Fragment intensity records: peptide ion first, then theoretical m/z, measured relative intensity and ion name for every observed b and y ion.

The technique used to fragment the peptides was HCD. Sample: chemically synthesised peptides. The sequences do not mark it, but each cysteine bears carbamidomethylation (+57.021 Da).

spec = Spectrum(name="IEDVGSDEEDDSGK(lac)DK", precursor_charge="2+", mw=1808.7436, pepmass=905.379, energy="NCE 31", ms2=[(147.113, 8.42, "y1"), (243.134, 34.79, "b2"), (262.140, 16.46, "y2"), (358.161, 100.00, "b3"), (457.229, 4.21, "b4"), (462.256, 4.79, "y3"), (514.251, 2.42, "b5"), (519.277, 10.54, "y4"), (605.241, 0.23, "y10++"), (606.309, 18.14, "y5"), (648.757, 0.24, "y11++"), (677.268, 0.40, "y12++"), (716.310, 3.47, "b7"), (721.336, 11.15, "y6"), (726.802, 2.81, "y13++"), (774.813, 0.43, "b14++"), (784.316, 0.72, "y14++"), (836.363, 19.17, "y7"), (845.352, 2.82, "b8"), (965.406, 9.61, "y8"), (974.395, 0.23, "b9"), (1094.448, 12.31, "y9"), (1204.449, 0.31, "b11"), (1209.475, 16.49, "y10"), (1296.507, 10.19, "y11"), (1348.502, 1.08, "b13"), (1353.529, 52.69, "y12"), (1452.597, 3.20, "y13"), (1567.624, 9.39, "y14"), (1696.667, 1.84, "y15")])

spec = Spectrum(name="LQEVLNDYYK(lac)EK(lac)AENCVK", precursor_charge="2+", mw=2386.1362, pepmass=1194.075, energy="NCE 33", ms2=[(147.113, 29.00, "y1"), (242.150, 98.29, "b2"), (371.193, 100.00, "b3"), (470.261, 33.69, "b4")])

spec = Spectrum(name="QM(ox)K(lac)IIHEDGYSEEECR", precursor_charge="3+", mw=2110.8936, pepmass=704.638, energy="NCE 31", ms2=[(175.119, 100.00, "y1"), (276.101, 10.05, "b2"), (420.226, 26.73, "b6++"), (515.201, 19.09, "y8++"), (542.261, 6.27, "b8++"), (589.301, 36.18, "b4"), (702.385, 17.33, "b5"), (809.309, 4.05, "y6"), (1029.394, 45.85, "y8"), (1303.599, 4.18, "b10")])

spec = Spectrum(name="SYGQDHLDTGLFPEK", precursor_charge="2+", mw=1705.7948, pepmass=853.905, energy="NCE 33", ms2=[(147.113, 20.80, "y1"), (251.103, 6.90, "b2"), (276.155, 12.66, "y2"), (308.124, 2.19, "b3"), (373.208, 100.00, "y3"), (520.277, 17.44, "y4"), (551.210, 1.88, "b5"), (578.803, 2.60, "y10++"), (688.269, 13.17, "b6"), (690.382, 1.75, "y6"), (728.857, 6.43, "y13++"), (791.430, 7.01, "y7"), (801.353, 13.76, "b7"), (810.389, 2.57, "y14++"), (906.457, 8.56, "y8"), (916.380, 11.97, "b8"), (1017.427, 5.05, "b9"), (1019.541, 7.52, "y9"), (1074.449, 17.10, "b10"), (1156.600, 5.34, "y10"), (1187.533, 29.35, "b11"), (1271.627, 4.75, "y11"), (1334.601, 28.37, "b12"), (1399.685, 1.63, "y12"), (1456.707, 3.00, "y13")])

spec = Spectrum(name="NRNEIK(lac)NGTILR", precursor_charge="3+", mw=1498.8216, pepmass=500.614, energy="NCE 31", ms2=[(175.119, 100.00, "y1"), (271.151, 3.63, "b2"), (288.203, 33.81, "y2"), (385.194, 3.67, "b3"), (401.287, 11.10, "y3"), (437.261, 8.76, "y7++"), (499.754, 19.41, "b8++"), (502.335, 2.43, "y4"), (514.237, 22.36, "b4"), (559.356, 17.70, "y5"), (627.321, 27.17, "b5"), (673.399, 34.74, "y6"), (827.437, 10.61, "b6"), (873.515, 6.69, "y7")])

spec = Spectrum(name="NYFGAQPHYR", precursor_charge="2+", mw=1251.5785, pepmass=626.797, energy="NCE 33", ms2=[(175.119, 14.40, "y1"), (278.114, 27.20, "b2"), (338.182, 10.11, "y2"), (414.709, 2.96, "y7++"), (425.182, 17.60, "b3"), (458.209, 1.51, "b8++"), (475.241, 3.42, "y3"), (488.243, 7.69, "y8++"), (553.241, 3.38, "b5"), (572.294, 65.77, "y4"), (700.353, 12.71, "y5"), (771.390, 15.20, "y6"), (828.411, 88.87, "y7"), (915.411, 2.46, "b8"), (975.480, 100.00, "y8")])

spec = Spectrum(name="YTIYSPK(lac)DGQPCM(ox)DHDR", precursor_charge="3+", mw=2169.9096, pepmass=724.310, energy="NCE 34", ms2=[(175.119, 100.00, "y1"), (265.118, 60.30, "b2"), (290.146, 22.67, "y2"), (427.205, 51.61, "y3")])

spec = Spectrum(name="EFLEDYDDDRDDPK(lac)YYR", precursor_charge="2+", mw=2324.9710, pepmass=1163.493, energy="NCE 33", ms2=[(175.119, 8.62, "y1"), (277.118, 5.28, "b2"), (338.182, 2.49, "y2"), (390.202, 1.29, "b3"), (501.246, 3.04, "y3"), (592.788, 12.35, "y8++"), (650.302, 12.74, "y9++"), (707.815, 8.44, "y10++"), (798.414, 100.00, "y5"), (846.860, 13.82, "y12++"), (904.374, 2.59, "y13++"), (913.441, 6.34, "y6"), (1025.437, 1.17, "y15++"), (1028.468, 2.42, "y7"), (1098.971, 1.23, "y16++"), (1184.569, 1.35, "y8"), (1413.544, 4.79, "b11"), (1528.571, 24.43, "b12")])

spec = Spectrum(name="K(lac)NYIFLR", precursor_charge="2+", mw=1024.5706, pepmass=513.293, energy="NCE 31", ms2=[(175.119, 49.34, "y1"), (288.203, 19.65, "y2"), (315.166, 61.04, "b2"), (435.271, 70.21, "y3"), (478.230, 39.23, "b3"), (548.355, 57.37, "y4"), (591.314, 7.19, "b4"), (711.419, 100.00, "y5"), (825.462, 81.05, "y6")])

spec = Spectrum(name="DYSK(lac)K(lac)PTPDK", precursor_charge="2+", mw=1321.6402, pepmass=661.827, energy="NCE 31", ms2=[(147.113, 21.04, "y1"), (262.140, 15.86, "y2"), (279.098, 28.93, "b2"), (359.193, 100.00, "y3"), (366.130, 7.68, "b3"), (460.240, 11.38, "y4"), (479.266, 3.71, "y7++"), (522.782, 5.11, "y8++"), (557.293, 72.66, "y5"), (566.246, 2.30, "b4"), (757.409, 54.20, "y6"), (766.362, 4.58, "b5"), (863.415, 0.41, "b6"), (957.525, 12.24, "y7"), (964.462, 0.18, "b7"), (1044.557, 45.31, "y8")])

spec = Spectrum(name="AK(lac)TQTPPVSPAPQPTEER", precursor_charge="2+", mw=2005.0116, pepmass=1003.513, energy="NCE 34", ms2=[(175.119, 48.12, "y1"), (272.160, 43.60, "b2"), (304.162, 12.29, "y2"), (373.208, 19.31, "b3"), (631.305, 19.79, "y5"), (702.859, 79.93, "y13++"), (856.416, 28.22, "y7"), (1024.506, 53.12, "y9"), (1111.538, 60.16, "y10"), (1307.659, 19.98, "y12"), (1404.712, 100.00, "y13")])

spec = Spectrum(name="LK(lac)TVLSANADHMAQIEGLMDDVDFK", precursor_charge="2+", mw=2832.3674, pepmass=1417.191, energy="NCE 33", ms2=[(147.113, 37.38, "y1"), (294.181, 100.00, "y2"), (314.207, 99.27, "b2"), (409.208, 59.13, "y3"), (415.255, 60.99, "b3"), (508.277, 37.70, "y4"), (514.324, 32.96, "b4"), (623.304, 38.06, "y5"), (738.330, 28.37, "y6"), (869.371, 25.95, "y7"), (1039.476, 54.25, "y9"), (1168.519, 27.91, "y10"), (1222.643, 25.44, "b11"), (1281.603, 23.58, "y11"), (1353.683, 19.24, "b12"), (1409.662, 8.64, "y12"), (1424.720, 20.04, "b13"), (1480.699, 27.51, "y13"), (1552.779, 27.44, "b14"), (1611.739, 8.66, "y14"), (1748.798, 18.20, "y15"), (1794.906, 12.92, "b16")])

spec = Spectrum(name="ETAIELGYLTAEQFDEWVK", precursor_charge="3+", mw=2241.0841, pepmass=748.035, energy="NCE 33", ms2=[(147.113, 99.51, "y1"), (231.098, 29.10, "b2"), (246.181, 46.17, "y2"), (302.135, 43.77, "b3"), (415.219, 25.78, "b4"), (432.261, 46.26, "y3"), (561.303, 87.89, "y4"), (676.330, 73.05, "y5"), (714.367, 29.27, "b7"), (823.398, 100.00, "y6"), (877.430, 39.14, "b8"), (951.457, 70.12, "y7"), (1080.500, 80.62, "y8"), (1151.537, 78.56, "y9"), (1252.584, 85.16, "y10"), (1365.668, 21.94, "y11")])

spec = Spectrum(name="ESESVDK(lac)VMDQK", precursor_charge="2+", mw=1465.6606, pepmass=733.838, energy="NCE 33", ms2=[(147.113, 15.47, "y1"), (217.082, 28.61, "b2"), (275.171, 40.38, "y2"), (346.124, 4.63, "b3"), (390.198, 40.26, "y3"), (410.715, 1.27, "y6++"), (433.157, 3.39, "b4"), (517.763, 1.58, "y8++"), (521.239, 65.23, "y4"), (532.225, 1.96, "b5"), (620.307, 44.43, "y5"), (647.252, 0.90, "b6"), (820.423, 31.69, "y6"), (847.368, 3.78, "b7"), (935.450, 100.00, "y7"), (946.436, 20.00, "b8"), (1034.519, 29.13, "y8"), (1121.551, 48.07, "y9"), (1250.593, 11.26, "y10"), (1337.625, 1.93, "y11")])